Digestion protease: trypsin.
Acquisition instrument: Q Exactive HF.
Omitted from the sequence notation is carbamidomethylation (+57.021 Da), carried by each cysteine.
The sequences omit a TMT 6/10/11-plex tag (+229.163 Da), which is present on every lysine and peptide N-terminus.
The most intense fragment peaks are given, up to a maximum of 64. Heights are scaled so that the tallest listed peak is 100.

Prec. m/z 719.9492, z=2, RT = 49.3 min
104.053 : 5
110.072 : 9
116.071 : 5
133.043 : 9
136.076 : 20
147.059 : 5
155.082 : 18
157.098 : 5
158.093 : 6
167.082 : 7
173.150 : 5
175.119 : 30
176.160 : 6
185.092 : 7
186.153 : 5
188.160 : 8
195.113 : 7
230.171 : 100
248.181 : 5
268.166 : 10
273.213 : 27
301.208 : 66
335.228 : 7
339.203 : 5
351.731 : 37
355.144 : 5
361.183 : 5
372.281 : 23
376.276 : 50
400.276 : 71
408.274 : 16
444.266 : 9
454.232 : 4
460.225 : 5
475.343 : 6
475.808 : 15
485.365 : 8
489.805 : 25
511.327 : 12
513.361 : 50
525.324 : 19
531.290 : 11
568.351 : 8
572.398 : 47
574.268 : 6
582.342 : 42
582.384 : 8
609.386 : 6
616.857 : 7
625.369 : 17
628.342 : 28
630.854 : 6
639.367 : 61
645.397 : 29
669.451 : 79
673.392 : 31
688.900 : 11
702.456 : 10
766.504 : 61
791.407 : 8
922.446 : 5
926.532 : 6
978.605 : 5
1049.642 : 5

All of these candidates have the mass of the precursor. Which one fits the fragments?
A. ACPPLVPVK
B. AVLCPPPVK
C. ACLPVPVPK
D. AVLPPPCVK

Answer: B

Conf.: secure
Identified fragments: 230.171 intact tag, 669.451 y4, 400.276 b2, 301.208 b1, 766.504 y5, 376.276 y1, 513.361 b3, 572.398 y3, 673.392 b4, 645.397 a4, 273.213 a1, 372.281 a2, 133.043 imm. C(cam), 485.365 a3, 335.228 y4++, 195.113 int. PP, 926.532 y6, 475.343 y2, 355.144 int. CPP